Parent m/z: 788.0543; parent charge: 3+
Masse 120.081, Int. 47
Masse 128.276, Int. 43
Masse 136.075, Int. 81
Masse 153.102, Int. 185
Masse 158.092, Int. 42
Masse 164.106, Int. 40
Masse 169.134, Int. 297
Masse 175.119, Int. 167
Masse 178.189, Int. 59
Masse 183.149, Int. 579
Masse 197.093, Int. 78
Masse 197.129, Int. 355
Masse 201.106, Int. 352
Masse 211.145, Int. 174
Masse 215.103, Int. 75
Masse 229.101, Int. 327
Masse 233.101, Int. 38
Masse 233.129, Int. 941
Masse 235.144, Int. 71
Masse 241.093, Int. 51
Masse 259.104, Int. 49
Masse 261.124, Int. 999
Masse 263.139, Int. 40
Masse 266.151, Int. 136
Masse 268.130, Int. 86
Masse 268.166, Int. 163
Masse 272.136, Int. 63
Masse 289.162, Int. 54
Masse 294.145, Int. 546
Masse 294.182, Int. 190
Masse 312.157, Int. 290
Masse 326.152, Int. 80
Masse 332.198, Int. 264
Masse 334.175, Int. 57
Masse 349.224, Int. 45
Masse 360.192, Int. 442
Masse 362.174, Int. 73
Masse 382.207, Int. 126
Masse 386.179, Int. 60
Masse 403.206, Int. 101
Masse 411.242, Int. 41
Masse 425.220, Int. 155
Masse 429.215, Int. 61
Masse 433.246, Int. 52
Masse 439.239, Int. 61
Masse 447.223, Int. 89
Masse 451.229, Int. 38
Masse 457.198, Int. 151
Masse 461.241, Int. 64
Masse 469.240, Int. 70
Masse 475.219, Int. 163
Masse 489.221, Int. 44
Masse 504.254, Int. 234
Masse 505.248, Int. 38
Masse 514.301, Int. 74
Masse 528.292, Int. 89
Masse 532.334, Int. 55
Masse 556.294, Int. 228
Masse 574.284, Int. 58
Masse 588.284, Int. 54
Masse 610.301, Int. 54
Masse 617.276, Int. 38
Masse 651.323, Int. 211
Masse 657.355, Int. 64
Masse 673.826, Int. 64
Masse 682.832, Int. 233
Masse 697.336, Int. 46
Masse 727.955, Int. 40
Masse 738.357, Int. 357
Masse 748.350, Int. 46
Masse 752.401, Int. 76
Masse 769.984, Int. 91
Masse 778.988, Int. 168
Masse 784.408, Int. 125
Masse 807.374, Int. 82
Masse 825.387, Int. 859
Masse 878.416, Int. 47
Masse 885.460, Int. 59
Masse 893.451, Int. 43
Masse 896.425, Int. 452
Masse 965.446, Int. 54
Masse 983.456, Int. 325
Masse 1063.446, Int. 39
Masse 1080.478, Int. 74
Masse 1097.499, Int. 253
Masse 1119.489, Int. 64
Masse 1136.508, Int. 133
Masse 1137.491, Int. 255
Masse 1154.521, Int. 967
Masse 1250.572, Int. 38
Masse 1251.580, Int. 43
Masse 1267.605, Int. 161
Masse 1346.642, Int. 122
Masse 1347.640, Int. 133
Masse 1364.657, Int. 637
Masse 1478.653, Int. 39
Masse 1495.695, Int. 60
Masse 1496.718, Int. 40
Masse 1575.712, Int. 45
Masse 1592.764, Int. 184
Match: [Acetyl]-ATPYVPVPMPIGNSASSFTNNR
ID confidence: 99%
Modifications: acetylation on the N-terminus | Elemental formula: C104H160N28O33S | Bonds covered: 19 of 21 | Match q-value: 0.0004 | From protein: Sorting nexin-16 (Snx16, Q8C080) | Taxon: Mus musculus
Annotated peaks:
- imm F, 120.081
- imm Y, 136.075
- y1-17, 158.092
- internal VP-28, 169.134
- y1, 175.119
- internal PI-28, 183.149
- b2-18, 197.093
- internal VP, 197.129
- internal PM-28, 201.106
- internal PI, 211.145
- b2, 215.103
- internal PM, 229.101
- internal PY-28, 233.129
- internal YV-28, 235.144
- internal GNS-18, 241.093
- internal GNS, 259.104
- internal PY, 261.124
- internal YV, 263.139
- internal PIG, 268.166
- y2-17, 272.136
- y2, 289.162
- b3-18, 294.145
- internal PVP, 294.182
- b3, 312.157
- internal PMP, 326.152
- internal PYV, 360.192
- internal TPY, 362.174
- internal PIGN, 382.207
- y3-17, 386.179
- y3, 403.206
- internal PVPM, 425.220
- internal PMPI, 439.239
- a4, 447.223
- internal TPYV, 461.241
- internal PIGNS, 469.240
- b4, 475.219
- y4, 504.254
- b5, 574.284
- internal PMPIGN, 610.301
- y5, 651.323
- y13-18^2, 673.826
- y13^2, 682.832
- y6, 738.357
- y14^2, 748.350
- b7-18, 752.401
- y7-18, 807.374
- y7, 825.387
- y8-18, 878.416
- y8, 896.425
- y9-18, 965.446
- y9, 983.456
- y10-17, 1080.478
- y10, 1097.499
- y11-18, 1136.508
- y11-17, 1137.491
- y11, 1154.521
- y12-17, 1250.572
- y12-17 13C, 1251.580
- y12, 1267.605
- y13-18, 1346.642
- y13-17, 1347.640
- y13, 1364.657
- y14, 1495.695
- y15-17, 1575.712
- y15, 1592.764

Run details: The sample is from Mus musculus. The peptides result from digestion with trypsin. Instrument: LTQ Orbitrap, HCD.